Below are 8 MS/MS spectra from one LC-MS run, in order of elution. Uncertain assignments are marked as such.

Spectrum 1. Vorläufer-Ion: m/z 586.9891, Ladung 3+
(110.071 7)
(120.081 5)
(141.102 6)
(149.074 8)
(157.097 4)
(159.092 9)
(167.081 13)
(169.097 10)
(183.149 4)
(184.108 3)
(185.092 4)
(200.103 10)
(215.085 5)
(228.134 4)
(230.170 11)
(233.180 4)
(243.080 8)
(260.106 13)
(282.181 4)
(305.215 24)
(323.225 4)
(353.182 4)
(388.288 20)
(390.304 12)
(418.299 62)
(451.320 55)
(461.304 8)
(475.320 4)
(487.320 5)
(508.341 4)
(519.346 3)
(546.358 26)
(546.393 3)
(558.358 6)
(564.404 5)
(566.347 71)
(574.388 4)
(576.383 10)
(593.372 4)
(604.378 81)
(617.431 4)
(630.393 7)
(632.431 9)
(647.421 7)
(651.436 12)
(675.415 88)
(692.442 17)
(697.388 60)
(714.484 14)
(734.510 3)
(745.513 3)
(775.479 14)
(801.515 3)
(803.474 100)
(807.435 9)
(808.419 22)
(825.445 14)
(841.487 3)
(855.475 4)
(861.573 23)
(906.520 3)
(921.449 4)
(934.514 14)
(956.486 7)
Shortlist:
- [+304.2071]-LWAQMQMDK[+304.2071] (prob. 99%)
Chemical formula: C66[13C]14H129N15[15N]4O20S2
Precursor error: +0.1 ppm
Backbone bonds with an ion: 8 of 8
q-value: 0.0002
Residues whose order the peaks leave open: none
Identified fragments:
m/z 159.092: immonium W
m/z 200.103: internal AQ
m/z 260.106: internal QM
m/z 305.215: tag ion
m/z 390.304: a1
m/z 418.299: b1
m/z 451.320: y1
m/z 566.347: y2
m/z 576.383: a2
m/z 604.378: b2
m/z 647.421: a3
m/z 675.415: b3
m/z 697.388: y3
m/z 775.479: a4
m/z 803.474: b4
m/z 807.435: y4-H2O
m/z 808.419: y4-NH3
m/z 825.445: y4
m/z 906.520: a5
m/z 934.514: b5
m/z 956.486: y5

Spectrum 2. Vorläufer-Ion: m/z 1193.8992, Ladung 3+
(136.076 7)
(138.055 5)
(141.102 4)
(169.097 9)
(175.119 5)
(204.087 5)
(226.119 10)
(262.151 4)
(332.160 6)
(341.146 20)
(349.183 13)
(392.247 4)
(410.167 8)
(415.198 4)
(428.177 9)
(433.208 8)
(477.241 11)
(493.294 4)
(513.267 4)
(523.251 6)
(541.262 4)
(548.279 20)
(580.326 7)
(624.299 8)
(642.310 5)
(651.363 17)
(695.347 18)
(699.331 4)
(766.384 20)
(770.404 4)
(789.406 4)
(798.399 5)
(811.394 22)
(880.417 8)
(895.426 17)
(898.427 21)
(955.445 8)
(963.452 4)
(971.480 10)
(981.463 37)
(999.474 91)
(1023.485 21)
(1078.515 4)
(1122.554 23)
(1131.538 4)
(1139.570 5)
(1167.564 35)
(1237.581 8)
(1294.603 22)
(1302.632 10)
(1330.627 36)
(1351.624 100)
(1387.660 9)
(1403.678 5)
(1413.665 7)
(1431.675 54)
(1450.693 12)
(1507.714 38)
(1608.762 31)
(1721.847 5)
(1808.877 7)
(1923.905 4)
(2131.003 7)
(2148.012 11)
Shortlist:
- [+304.2071]-STSAC[+57.0215]STPAYTPQDSLTGVGGDVQEAFAQSSR (prob. 99%)
Chemical formula: C143[13C]7H236N40[15N]2O57S
Precursor error: +0.1 ppm
Backbone bonds with an ion: 29 of 31
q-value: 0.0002
Residues whose order the peaks leave open: P8-A9, P12-Q13
Identified fragments:
m/z 136.076: immonium Y
m/z 141.102: internal PA-CO
m/z 169.097: internal PA
m/z 175.119: y1
m/z 226.119: internal PQ
m/z 262.151: y2
m/z 332.160: y3-NH3
m/z 341.146: internal PQD
m/z 349.183: y3
m/z 392.247: b1
m/z 428.177: internal PQDS
m/z 433.208: internal TPAY
m/z 477.241: y4
m/z 493.294: b2
m/z 541.262: internal PQDSL
m/z 548.279: y5
m/z 580.326: b3
m/z 642.310: internal PQDSLT
m/z 651.363: b4
m/z 695.347: y6
m/z 766.384: y7
m/z 811.394: b5
m/z 880.417: b6-H2O
m/z 895.426: y8
m/z 898.427: b6
m/z 971.480: a7
m/z 981.463: b7-H2O
m/z 999.474: b7
m/z 1023.485: y9
m/z 1078.515: b8-H2O
m/z 1122.554: y10
m/z 1139.570: a9
m/z 1167.564: b9
m/z 1237.581: y11
m/z 1294.603: y12
m/z 1302.632: a10
m/z 1330.627: b10
m/z 1351.624: y13
m/z 1403.678: a11
m/z 1413.665: b11-H2O
m/z 1431.675: b11
m/z 1450.693: y14
m/z 1507.714: y15
m/z 1608.762: y16
m/z 1721.847: y17
m/z 1808.877: y18
m/z 1923.905: y19
m/z 2131.003: y21-H2O

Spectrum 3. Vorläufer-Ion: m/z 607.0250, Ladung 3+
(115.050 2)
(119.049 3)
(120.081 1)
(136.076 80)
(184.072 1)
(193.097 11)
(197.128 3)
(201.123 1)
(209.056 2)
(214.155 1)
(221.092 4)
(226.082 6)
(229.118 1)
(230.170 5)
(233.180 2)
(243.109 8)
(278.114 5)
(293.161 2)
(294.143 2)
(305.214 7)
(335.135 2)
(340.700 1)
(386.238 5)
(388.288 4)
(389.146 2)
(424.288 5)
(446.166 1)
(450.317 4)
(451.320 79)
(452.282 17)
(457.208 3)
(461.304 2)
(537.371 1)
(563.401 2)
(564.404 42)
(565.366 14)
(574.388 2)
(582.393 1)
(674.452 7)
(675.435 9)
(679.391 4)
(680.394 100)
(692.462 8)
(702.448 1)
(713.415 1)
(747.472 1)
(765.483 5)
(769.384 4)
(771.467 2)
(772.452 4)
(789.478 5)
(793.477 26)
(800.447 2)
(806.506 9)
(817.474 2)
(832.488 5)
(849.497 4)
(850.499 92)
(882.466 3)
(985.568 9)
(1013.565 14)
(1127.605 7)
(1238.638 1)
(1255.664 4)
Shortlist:
- [+304.2071]-FLDIGYNQLK[+304.2071] (prob. 99%)
Chemical formula: C73[13C]14H137N15[15N]4O22
Precursor error: -0.3 ppm
Backbone bonds with an ion: 9 of 9
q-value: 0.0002
Residues whose order the peaks leave open: none
Identified fragments:
m/z 120.081: immonium F
m/z 136.076: immonium Y
m/z 193.097: internal GY-CO
m/z 201.123: internal LD-CO
m/z 221.092: internal GY
m/z 229.118: internal LD
m/z 243.109: internal NQ
m/z 278.114: internal YN
m/z 305.214: tag ion
m/z 335.135: internal GYN
m/z 424.288: a1
m/z 451.320: y1
m/z 452.282: b1
m/z 537.371: a2
m/z 564.404: y2
m/z 565.366: b2
m/z 674.452: y3-H2O
m/z 675.435: y3-NH3
m/z 680.394: b3
m/z 692.462: y3
m/z 765.483: a4
m/z 789.478: y4-NH3
m/z 793.477: b4
m/z 806.506: y4
m/z 832.488: b5-H2O
m/z 850.499: b5
m/z 985.568: a6
m/z 1013.565: b6
m/z 1127.605: b7
m/z 1238.638: b8-NH3
m/z 1255.664: b8

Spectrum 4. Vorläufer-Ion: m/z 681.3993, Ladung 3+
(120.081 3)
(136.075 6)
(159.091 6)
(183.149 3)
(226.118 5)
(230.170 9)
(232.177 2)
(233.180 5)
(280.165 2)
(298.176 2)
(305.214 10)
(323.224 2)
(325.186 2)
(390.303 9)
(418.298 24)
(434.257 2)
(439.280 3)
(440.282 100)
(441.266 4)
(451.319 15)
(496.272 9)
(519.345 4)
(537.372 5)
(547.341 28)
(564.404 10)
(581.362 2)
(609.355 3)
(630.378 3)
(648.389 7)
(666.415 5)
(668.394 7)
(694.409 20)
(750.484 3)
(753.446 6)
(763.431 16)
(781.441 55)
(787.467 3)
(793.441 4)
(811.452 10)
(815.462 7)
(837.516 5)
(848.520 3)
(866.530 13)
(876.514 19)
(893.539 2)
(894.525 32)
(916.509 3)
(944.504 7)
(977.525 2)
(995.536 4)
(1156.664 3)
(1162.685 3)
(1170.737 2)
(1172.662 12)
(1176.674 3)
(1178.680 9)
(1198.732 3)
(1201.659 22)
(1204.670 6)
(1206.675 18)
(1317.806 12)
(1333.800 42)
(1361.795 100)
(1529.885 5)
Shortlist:
- [+304.2071]-EITYPSPLSWIK[+304.2071] (prob. 90%)
Chemical formula: C85[13C]14H154N16[15N]4O25
Precursor error: +0.8 ppm
Backbone bonds with an ion: 9 of 11
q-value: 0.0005
Residues whose order the peaks leave open: P5-S6, P7-L8
Identified fragments:
m/z 136.075: immonium Y
m/z 159.091: immonium W
m/z 305.214: tag ion
m/z 434.257: b1
m/z 451.319: y1
m/z 519.345: a2
m/z 547.341: b2
m/z 564.404: y2
m/z 630.378: b3-H2O
m/z 648.389: b3
m/z 750.484: y3
m/z 793.441: b4-H2O
m/z 811.452: b4
m/z 837.516: y4
m/z 977.525: b6-H2O
m/z 995.536: b6

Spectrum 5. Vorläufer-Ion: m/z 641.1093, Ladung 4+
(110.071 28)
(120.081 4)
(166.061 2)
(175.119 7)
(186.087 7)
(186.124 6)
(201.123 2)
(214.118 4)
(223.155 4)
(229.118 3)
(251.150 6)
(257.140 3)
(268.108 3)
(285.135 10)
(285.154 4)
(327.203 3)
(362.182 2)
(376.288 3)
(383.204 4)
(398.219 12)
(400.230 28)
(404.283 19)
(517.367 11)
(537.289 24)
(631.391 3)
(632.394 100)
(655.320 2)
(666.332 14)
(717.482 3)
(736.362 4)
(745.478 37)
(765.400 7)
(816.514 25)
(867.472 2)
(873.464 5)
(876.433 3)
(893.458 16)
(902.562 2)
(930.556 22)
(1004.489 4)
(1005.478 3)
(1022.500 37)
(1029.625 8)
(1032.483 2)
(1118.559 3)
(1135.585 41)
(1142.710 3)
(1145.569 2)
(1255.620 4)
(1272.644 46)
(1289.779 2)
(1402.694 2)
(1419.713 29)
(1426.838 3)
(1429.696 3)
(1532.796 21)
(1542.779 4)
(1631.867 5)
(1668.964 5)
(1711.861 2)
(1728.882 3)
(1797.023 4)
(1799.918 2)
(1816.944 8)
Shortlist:
- [+304.2071]-VLDIANVLFHLEQVEHPQR (prob. 99%)
Chemical formula: C110[13C]7H186N30[15N]2O32
Precursor error: -0.2 ppm
Backbone bonds with an ion: 17 of 18
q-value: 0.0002
Residues whose order the peaks leave open: P17-Q18
Identified fragments:
m/z 110.071: immonium H
m/z 120.081: immonium F
m/z 175.119: y1
m/z 186.087: internal AN
m/z 186.124: internal NV-CO
m/z 201.123: internal LD-CO
m/z 214.118: internal NV
m/z 223.155: internal HL-CO
m/z 229.118: internal LD
m/z 251.150: internal HL
m/z 257.140: internal FH-CO
m/z 285.135: internal FH
m/z 285.154: internal ANV
m/z 327.203: internal NVL
m/z 376.288: a1
m/z 383.204: y6 2+
m/z 398.219: internal LFH
m/z 400.230: y3
m/z 404.283: b1
m/z 517.367: b2
m/z 537.289: y4
m/z 632.394: b3
m/z 666.332: y5
m/z 717.482: a4
m/z 745.478: b4
m/z 765.400: y6
m/z 816.514: b5
m/z 873.464: y14 2+
m/z 876.433: y7-NH3
m/z 893.458: y7
m/z 902.562: a6
m/z 930.556: b6
m/z 1004.489: y8-H2O
m/z 1005.478: y8-NH3
m/z 1022.500: y8
m/z 1029.625: b7
m/z 1118.559: y9-NH3
m/z 1135.585: y9
m/z 1142.710: b8
m/z 1255.620: y10-NH3
m/z 1272.644: y10
m/z 1289.779: b9
m/z 1402.694: y11-NH3
m/z 1419.713: y11
m/z 1426.838: b10
m/z 1532.796: y12
m/z 1631.867: y13
m/z 1668.964: b12
m/z 1728.882: y14-NH3
m/z 1797.023: b13
m/z 1799.918: y15-NH3
m/z 1816.944: y15

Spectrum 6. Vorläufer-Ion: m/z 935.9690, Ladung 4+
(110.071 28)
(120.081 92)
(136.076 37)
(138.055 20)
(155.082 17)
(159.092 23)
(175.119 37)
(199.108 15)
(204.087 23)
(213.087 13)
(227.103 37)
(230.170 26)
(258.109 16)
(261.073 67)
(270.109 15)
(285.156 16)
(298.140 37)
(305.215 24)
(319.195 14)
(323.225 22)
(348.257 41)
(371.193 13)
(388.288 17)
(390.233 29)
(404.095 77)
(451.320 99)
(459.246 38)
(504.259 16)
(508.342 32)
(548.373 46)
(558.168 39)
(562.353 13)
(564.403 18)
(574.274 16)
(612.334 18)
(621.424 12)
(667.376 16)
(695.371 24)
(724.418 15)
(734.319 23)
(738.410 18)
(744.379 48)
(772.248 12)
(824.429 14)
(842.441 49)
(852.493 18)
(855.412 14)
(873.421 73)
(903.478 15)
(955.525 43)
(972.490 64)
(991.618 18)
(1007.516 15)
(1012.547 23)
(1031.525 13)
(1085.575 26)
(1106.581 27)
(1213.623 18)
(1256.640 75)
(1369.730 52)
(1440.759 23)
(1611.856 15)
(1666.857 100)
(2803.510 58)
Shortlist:
- [+304.2071]-SFGAAGETVVVEELLEGEEVSC[+57.0215]LC[+57.0215]FTDGK[+304.2071] (prob. 60%)
- none of these (prob. 40%)
Identified fragments:
m/z 120.081: immonium F
m/z 305.215: tag ion
m/z 451.320: y1
m/z 508.342: y2
m/z 667.376: b4
m/z 724.418: y4
m/z 738.410: b5
m/z 1007.516: b8-H2O
m/z 1031.525: y6
m/z 1106.581: b9-H2O

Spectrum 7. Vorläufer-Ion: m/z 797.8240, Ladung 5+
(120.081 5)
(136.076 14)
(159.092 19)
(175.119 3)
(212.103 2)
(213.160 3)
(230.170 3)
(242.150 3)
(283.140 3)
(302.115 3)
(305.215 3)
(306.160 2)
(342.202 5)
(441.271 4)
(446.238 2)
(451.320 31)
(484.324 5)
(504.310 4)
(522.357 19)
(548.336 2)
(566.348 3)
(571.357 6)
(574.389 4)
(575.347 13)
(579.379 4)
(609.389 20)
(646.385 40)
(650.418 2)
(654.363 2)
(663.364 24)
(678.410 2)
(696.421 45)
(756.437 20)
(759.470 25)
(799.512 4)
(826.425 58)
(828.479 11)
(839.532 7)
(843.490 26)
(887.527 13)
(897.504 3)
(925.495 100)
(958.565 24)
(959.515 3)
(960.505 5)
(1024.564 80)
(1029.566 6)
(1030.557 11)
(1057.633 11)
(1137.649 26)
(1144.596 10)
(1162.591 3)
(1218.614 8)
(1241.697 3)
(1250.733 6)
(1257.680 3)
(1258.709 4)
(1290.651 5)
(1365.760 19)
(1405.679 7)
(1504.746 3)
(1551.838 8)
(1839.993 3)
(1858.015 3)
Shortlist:
- [+304.2071]-AQAALQAVNSVQSGNLALAASAAAVDAGMAMAGQSPVLR (prob. 90%)
Chemical formula: C162[13C]7H287N49[15N]2O55S2
Precursor error: -0.2 ppm
Backbone bonds with an ion: 12 of 38
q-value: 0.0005
Residues whose order the peaks leave open: A1-Q2, N9-S10, V11-A32, G33-Q34, P36-L38
Identified fragments:
m/z 175.119: y1
m/z 242.150: internal AAV
m/z 305.215: tag ion
m/z 484.324: y4
m/z 504.310: b2
m/z 571.357: y5
m/z 575.347: b3
m/z 646.385: b4
m/z 756.437: y7
m/z 759.470: b5
m/z 887.527: b6
m/z 958.565: b7
m/z 1057.633: b8
m/z 1258.709: b10
m/z 1839.993: b16-NH3

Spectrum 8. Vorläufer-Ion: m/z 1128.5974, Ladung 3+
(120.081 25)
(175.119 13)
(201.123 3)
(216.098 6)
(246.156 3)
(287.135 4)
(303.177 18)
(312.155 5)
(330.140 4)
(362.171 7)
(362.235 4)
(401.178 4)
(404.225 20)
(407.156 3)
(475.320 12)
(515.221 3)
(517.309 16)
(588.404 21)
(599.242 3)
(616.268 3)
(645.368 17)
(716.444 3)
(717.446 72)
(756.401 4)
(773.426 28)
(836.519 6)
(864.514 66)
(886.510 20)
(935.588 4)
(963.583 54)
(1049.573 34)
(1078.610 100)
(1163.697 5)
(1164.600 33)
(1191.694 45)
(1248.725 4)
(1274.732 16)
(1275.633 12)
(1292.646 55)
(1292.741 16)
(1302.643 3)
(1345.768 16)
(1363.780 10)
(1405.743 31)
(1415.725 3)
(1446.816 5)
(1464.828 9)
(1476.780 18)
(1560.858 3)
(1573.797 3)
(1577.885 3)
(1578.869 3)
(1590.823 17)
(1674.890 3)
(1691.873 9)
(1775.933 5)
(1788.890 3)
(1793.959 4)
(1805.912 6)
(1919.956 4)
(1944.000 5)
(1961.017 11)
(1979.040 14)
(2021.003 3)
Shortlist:
- [+304.2071]-GLLEFVDITATNNTNAIQDYLQQLTGAR (prob. 99%)
Chemical formula: C142[13C]7H240N38[15N]2O49
Precursor error: +0.3 ppm
Backbone bonds with an ion: 26 of 27
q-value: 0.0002
Residues whose order the peaks leave open: I17-Q18
Identified fragments:
m/z 120.081: immonium F
m/z 175.119: y1
m/z 216.098: internal TN
m/z 246.156: y2
m/z 287.135: internal ATN
m/z 303.177: y3
m/z 330.140: internal TNN
m/z 362.171: internal FVD
m/z 362.235: b1
m/z 401.178: internal ATNN
m/z 404.225: y4
m/z 407.156: internal QDY
m/z 475.320: b2
m/z 517.309: y5
m/z 588.404: b3
m/z 645.368: y6
m/z 717.446: b4
m/z 756.401: y7-NH3
m/z 773.426: y7
m/z 836.519: a5
m/z 864.514: b5
m/z 886.510: y8
m/z 935.588: a6
m/z 963.583: b6
m/z 1049.573: y9
m/z 1078.610: b7
m/z 1163.697: a8
m/z 1164.600: y10
m/z 1191.694: b8
m/z 1274.732: b9-H2O
m/z 1275.633: y11-NH3
m/z 1292.741: b9
m/z 1345.768: b10-H2O
m/z 1363.780: b10
m/z 1405.743: y12
m/z 1446.816: b11-H2O
m/z 1464.828: b11
m/z 1476.780: y13
m/z 1560.858: b12-H2O
m/z 1573.797: y14-NH3
m/z 1578.869: b12
m/z 1590.823: y14
m/z 1674.890: b13-H2O
m/z 1691.873: y15
m/z 1788.890: y16-NH3
m/z 1793.959: b14
m/z 1805.912: y16
m/z 1919.956: y17
m/z 1961.017: b16-H2O
m/z 1979.040: b16
m/z 2021.003: y18

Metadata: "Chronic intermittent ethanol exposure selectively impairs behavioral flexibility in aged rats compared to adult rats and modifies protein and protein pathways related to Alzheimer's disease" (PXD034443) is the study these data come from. Derived from Rattus norvegicus. Sample conditions: material: hippocampus; time: young adult (8 weeks old at start); tmt mix: ethanol gavage and water gavage rats; fraction: 16. The proteins underwent trypsin digestion. Instrument of acquisition: Q Exactive HF.